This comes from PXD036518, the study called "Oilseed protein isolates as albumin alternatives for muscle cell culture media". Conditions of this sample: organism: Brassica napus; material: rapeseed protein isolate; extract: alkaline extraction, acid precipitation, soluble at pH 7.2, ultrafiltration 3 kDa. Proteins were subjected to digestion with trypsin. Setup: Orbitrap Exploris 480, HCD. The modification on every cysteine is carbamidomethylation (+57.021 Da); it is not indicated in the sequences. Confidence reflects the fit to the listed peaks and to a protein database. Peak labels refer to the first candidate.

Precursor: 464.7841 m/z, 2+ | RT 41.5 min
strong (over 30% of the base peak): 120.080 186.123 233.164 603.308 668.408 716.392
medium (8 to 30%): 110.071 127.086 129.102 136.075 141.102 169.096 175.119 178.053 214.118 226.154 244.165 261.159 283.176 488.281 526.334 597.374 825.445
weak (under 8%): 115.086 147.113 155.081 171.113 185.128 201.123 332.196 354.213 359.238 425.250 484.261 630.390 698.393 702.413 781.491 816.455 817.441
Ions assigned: 147.113 -> y1 +K, 244.165 -> y2 +P, 526.334 -> y5 +GPK, 597.374 -> y6 +A, 668.408 -> y7 +A, 781.491 -> y8 +I, 261.159 -> b2 +FI, 332.196 -> b3 +A, 129.102 -> y1-H2O, 226.154 -> y2-H2O, 233.164 -> a2, 127.086 -> internal-GP-CO, 155.081 -> internal-GP, 185.128 -> internal-IA, 283.176 -> internal-GPK, 354.213 -> internal-AGPK, 120.080 -> F immonium
ID: FIAAGPKPK, 0.99
Molecular formula: C45H73N11O10 | Theoretical neutral mass: 927.5542 Da | Mass error: -0.6 ppm | Intensity explained: 57% | Cleavage: one end was not made by the enzyme